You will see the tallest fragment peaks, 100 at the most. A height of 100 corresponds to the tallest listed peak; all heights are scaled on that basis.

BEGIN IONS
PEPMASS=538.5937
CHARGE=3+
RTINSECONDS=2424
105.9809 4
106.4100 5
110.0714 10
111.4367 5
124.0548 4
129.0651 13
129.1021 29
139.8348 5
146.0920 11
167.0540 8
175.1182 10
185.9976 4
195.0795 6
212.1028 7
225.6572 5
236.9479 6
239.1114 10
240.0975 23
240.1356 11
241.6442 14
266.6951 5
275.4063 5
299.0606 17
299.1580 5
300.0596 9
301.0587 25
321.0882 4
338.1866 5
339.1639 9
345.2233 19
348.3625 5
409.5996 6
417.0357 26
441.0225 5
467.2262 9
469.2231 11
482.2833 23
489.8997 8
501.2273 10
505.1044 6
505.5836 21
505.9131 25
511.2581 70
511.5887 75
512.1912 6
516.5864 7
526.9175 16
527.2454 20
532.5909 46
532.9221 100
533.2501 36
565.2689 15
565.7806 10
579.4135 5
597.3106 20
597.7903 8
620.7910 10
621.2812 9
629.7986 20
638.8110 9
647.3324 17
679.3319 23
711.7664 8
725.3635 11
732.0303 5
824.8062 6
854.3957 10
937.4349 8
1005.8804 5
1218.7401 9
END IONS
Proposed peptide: QQVEKM(ox)EQDHAVR [confident, 99%]
Precursor error: -2.2 ppm; Bond coverage: 10 of 12; Source protein: Serine/threonine-protein kinase 10 (STK10, O94804); Location: 622-634; Species: Homo sapiens; Neutral mass: 1612.759 Da
Fragment matches:
  110.0714 imm H
  175.1182 y1
  239.1114 b2-H2O
  240.0975 b2-NH3
  241.6442 y4 2+
  299.1580 y5 2+
  338.1866 b3-H2O
  339.1639 b3-NH3
  345.2233 y3
  467.2262 b4-H2O
  469.2231 y8-CH4SO 2+
  482.2833 y4
  501.2273 y8 2+
  532.5909 precursor-H2O 3+
  532.9221 precursor-NH3 3+
  565.2689 y9 2+
  597.3106 y5
  620.7910 y10-H2O 2+
  621.2812 y10-NH3 2+
  629.7986 y10 2+
  647.3324 y11-CH4SO 2+
  679.3319 y11 2+
  725.3635 y6
  854.3957 y7

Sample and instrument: The sample was prepared from Homo sapiens. Protein cleavage by trypsin. Fragmentation was done with HCD.